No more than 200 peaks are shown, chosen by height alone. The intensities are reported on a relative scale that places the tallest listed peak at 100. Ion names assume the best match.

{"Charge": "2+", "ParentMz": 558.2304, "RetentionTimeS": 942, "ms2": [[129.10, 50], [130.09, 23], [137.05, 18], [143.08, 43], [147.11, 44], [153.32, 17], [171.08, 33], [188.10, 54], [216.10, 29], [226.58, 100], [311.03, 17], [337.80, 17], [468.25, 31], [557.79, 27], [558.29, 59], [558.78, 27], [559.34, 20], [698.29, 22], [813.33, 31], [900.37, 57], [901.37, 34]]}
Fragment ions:
y8	900.37
a2	188.10
y1-H2O	129.10
y1	147.11
y8 M+1	901.37
y4	468.25
y7	813.33
b2	216.10
y1-NH3	130.09
y6	698.29
Match: NTSDDDFSSK, 0.99
Formula: C44H66N12O22
Calculated mass: 1114.4415 Da
Mass error: +4.3 ppm
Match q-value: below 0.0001
Order not fixed by the main ion series: N1-T2, F7-S9

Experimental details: organism=Arabidopsis thaliana. The sample: strain: Col-0; genotype: wild type; treatment: 15N metabolic labelling. Proteolysis: trypsin. The fragmentation method was HCD, and the measurements were made on Orbitrap Exploris 240.